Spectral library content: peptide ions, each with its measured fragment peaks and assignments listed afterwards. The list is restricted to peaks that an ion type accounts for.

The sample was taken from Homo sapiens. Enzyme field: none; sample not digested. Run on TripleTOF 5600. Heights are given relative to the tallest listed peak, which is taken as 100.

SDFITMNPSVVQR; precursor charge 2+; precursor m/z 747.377
(175.118 | 18) "y1"
(564.258 | 24) "b5"
(685.395 | 100) "y6"
(799.437 | 44) "y7"
(930.486 | 21) "y8"
(1031.524 | 79) "y9"
(1144.611 | 33) "y10"
Probability correct: 0.99

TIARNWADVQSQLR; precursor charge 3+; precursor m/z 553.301
(187.141 | 100) "a2"
(503.293 | 66) "y4"
(613.343 | 24) "y5-H2O"
(631.355 | 55) "y5"
(722.390 | 45) "y12++"
(730.426 | 26) "y6"
(813.443 | 30) "b7"
(845.446 | 51) "y7"
(928.461 | 71) "b8"
(1372.681 | 24) "y11"
(1443.743 | 42) "y12"
(1657.881 | 56) "precursor"
Probability correct: 0.99